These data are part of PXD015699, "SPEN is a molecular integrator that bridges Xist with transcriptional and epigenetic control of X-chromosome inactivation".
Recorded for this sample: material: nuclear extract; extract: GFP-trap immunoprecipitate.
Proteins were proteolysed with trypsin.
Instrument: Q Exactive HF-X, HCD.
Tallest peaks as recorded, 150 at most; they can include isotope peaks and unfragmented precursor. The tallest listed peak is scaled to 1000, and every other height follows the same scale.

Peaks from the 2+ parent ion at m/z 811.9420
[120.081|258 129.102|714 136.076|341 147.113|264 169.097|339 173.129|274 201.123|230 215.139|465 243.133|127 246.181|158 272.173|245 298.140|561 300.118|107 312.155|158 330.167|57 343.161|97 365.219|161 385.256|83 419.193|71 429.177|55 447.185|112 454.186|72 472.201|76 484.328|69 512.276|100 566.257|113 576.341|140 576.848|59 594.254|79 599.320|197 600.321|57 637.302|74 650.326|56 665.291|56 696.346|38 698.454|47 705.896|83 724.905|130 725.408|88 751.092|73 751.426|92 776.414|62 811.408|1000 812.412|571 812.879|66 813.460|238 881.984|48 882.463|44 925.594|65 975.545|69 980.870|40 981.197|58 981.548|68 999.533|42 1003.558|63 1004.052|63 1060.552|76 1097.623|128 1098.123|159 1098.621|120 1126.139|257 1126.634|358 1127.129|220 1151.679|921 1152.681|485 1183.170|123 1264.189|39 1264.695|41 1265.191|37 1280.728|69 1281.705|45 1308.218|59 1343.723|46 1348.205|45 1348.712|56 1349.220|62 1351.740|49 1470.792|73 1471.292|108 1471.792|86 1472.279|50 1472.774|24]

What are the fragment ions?
y2 +PR 272.173 | y3 +I 385.256 | y4 +V 484.328 | y6 +TI 698.454 | y8 +LN 925.594 | y10 +PE 1151.679 | y10++ 576.341 | y11 +E 1280.728 | y12 +A 1351.740 | y13++ +P 724.905 | b4 343.161 | b5 +E 472.201 | b5-H2O 454.186 | internal PAE 298.140 | y10++ iso1 576.848 | y13++ iso1 725.408 | y10 iso1 1152.681

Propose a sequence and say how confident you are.
* SSPAEPELNTIVIPR (almost certain, 99%)

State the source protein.
Sentrin-specific protease 6 (Senp6, Q6P7W0), residues 408 to 422.